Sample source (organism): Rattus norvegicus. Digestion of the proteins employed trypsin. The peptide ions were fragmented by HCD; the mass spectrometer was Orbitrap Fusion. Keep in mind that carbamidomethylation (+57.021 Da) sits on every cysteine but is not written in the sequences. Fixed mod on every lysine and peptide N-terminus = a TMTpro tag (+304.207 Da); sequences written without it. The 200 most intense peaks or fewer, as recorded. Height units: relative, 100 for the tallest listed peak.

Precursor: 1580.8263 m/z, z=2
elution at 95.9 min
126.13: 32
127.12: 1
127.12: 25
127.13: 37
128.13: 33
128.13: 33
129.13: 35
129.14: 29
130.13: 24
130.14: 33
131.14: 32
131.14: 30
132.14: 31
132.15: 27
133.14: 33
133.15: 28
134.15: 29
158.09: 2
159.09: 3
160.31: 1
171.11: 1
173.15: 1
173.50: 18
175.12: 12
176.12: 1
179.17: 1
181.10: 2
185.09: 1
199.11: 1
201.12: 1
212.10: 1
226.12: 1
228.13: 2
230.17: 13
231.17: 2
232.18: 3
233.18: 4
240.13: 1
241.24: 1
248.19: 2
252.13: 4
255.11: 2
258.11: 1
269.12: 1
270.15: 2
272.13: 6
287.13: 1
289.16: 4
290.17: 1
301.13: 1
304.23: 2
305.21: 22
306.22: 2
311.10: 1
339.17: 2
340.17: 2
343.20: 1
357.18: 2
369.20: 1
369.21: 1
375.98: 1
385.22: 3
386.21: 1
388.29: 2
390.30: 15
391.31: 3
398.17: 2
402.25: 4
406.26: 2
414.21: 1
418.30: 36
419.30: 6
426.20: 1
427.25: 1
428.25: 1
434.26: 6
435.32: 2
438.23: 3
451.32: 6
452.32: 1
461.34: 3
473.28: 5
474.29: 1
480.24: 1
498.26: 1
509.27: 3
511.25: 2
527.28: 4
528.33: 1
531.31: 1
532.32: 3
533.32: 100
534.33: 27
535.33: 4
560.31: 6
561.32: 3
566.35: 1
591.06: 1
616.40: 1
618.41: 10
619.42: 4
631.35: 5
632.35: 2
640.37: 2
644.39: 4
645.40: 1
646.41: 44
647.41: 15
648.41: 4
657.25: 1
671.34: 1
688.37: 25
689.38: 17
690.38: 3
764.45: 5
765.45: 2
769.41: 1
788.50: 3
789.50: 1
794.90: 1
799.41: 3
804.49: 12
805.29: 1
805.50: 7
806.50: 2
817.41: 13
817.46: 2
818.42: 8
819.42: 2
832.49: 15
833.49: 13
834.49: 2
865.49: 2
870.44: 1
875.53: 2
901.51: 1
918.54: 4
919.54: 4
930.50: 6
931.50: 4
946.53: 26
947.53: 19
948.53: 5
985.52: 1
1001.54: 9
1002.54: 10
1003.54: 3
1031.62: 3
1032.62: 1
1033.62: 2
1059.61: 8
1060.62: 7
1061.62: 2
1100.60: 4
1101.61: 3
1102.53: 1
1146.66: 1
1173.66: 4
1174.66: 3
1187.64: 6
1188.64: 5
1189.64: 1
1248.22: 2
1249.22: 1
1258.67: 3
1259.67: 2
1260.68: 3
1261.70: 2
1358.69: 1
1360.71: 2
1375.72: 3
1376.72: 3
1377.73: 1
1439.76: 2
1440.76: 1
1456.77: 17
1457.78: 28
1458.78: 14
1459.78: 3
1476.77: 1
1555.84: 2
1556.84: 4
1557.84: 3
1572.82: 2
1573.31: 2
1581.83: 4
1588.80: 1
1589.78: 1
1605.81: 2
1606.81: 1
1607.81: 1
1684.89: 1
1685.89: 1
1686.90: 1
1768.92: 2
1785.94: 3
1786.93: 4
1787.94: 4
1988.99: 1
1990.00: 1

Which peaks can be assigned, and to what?
175.12 -> y1 +R | 289.16 -> y2 +N | 402.25 -> y3 +L | 473.28 -> y4 +A | 560.31 -> y5 +S | 631.35 -> y6 +A | 688.37 -> y7 +G | 817.41 -> y8 +E | 930.50 -> y9 +I | 1001.54 -> y10 +A | 1100.60 -> y11 +V | 1187.64 -> y12 +S | 1258.67 -> y13 +A | 1456.77 -> y15 +PT | 1555.84 -> y16 +V | 1684.89 -> y17 +E | 1785.94 -> y18 +T | 418.30 -> b1 +L | 533.32 -> b2 +D | 646.41 -> b3 +L | 832.49 -> b4 +W | 946.53 -> b5 +N | 1059.61 -> b6 +L | 1173.66 -> b7 +N | 1260.68 -> b8 +S | 1375.72 -> b9 +D | 1476.77 -> b10 +T | 1605.81 -> b11 +E | 158.09 -> y1-NH3 | 272.13 -> y2-NH3 | 385.22 -> y3-NH3 | 671.34 -> y7-NH3 | 799.41 -> y8-H2O | 769.41 -> y16-H2O²⁺ | 1768.92 -> y18-NH3 | 1358.69 -> b9-NH3 | 390.30 -> a1 | 618.41 -> a3 | 804.49 -> a4 | 918.54 -> a5 | 1031.62 -> a6 | 171.11 -> int VA | 181.10 -> int PT-H2O | 199.11 -> int PT | 228.13 -> int NL | 252.13 -> int PTA-H2O | 258.11 -> int EGA | 270.15 -> int PTA | 287.13 -> int GASA | 301.13 -> int WN | 343.20 -> int ASAL | 357.18 -> int PTAS | 369.21 -> int VPTA | 414.21 -> int LWN | 527.28 -> int PTASVA | 159.09 -> W immonium | 305.21 -> whole tag | 126.13 -> tag reporter | 127.12 -> tag reporter | 127.12 -> tag reporter | 127.13 -> tag reporter | 128.13 -> tag reporter | 128.13 -> tag reporter | 129.13 -> tag reporter | 129.14 -> tag reporter | 130.13 -> tag reporter | 130.14 -> tag reporter | 131.14 -> tag reporter | 131.14 -> tag reporter | 132.14 -> tag reporter | 132.15 -> tag reporter | 133.14 -> tag reporter | 133.15 -> tag reporter | 134.15 -> tag reporter | 176.12 -> y1 iso1 | 290.17 -> y2 iso1 | 306.22 -> whole tag iso1 | 391.31 -> a1 iso1 | 419.30 -> b1 iso1 | 474.29 -> y4 iso1 | 534.33 -> b2 iso1 | 535.33 -> b2 iso2 | 561.32 -> y5 iso1 | 619.42 -> a3 iso1 | 632.35 -> y6 iso1 | 647.41 -> b3 iso1 | 648.41 -> b3 iso2 | 689.38 -> y7 iso1 | 690.38 -> y7 iso2 | 805.50 -> a4 iso1 | 806.50 -> a4 iso2 | 818.42 -> y8 iso1 | 819.42 -> y8 iso2 | 833.49 -> b4 iso1 | 834.49 -> b4 iso2 | 931.50 -> y9 iso1 | 947.53 -> b5 iso1 | 948.53 -> b5 iso2 | 1002.54 -> y10 iso1 | 1003.54 -> y10 iso2 | 1032.62 -> a6 iso1 | 1060.62 -> b6 iso1 | 1061.62 -> b6 iso2 | 1101.61 -> y11 iso1 | 1174.66 -> b7 iso1 | 1188.64 -> y12 iso1 | 1189.64 -> y12 iso2 | 1259.67 -> y13 iso1 | 1261.70 -> b8 iso1 | 1376.72 -> b9 iso1 | 1457.78 -> y15 iso1 | 1458.78 -> y15 iso2 | 1459.78 -> y15 iso3 | 1606.81 -> b11 iso1 | 1607.81 -> b11 iso2 | 1685.89 -> y17 iso1 | 1686.90 -> y17 iso2 | 1786.93 -> y18 iso1 | 1787.94 -> y18 iso2

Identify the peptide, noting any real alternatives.
LDLWNLNSDTEVPTASVAIEGASALNR (0.99)